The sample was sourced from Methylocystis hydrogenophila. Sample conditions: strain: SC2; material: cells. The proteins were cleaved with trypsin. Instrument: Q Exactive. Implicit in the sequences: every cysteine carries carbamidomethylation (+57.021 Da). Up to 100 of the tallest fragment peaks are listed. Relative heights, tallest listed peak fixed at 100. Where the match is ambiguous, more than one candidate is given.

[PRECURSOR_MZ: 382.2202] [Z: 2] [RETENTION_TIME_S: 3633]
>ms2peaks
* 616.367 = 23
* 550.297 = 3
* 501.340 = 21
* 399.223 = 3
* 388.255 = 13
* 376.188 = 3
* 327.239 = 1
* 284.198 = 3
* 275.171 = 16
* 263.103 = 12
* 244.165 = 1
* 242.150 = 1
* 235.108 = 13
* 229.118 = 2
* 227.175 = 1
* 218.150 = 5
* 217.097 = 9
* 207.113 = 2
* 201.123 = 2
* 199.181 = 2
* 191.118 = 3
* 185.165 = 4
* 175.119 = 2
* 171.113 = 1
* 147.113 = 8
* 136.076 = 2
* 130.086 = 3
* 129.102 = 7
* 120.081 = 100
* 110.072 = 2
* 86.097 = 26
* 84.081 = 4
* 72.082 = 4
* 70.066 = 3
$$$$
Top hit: FDLLGAK
Conf.: near certain, 99%
Other possibilities: n/a
Modifications: none
Chemical formula: C36H58N8O10
Monoisotopic mass: 762.4276 Da
Mass error: -2.3 ppm
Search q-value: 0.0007
Observed mass: 762.426 Da
Assigned peaks:
84.081: immonium K-17
86.097: immonium L/I
120.081: immonium F
129.102: y1-18
130.086: y1-17
147.113: y1
171.113: internal LG
199.181: internal LL-28
201.123: y2-17
218.150: y2
227.175: internal LL
229.118: internal DL
235.108: a2
242.150: internal LGA
263.103: b2
275.171: y3
284.198: internal LLG
376.188: b3
388.255: y4
399.223: internal DLLG
501.340: y5
616.367: y6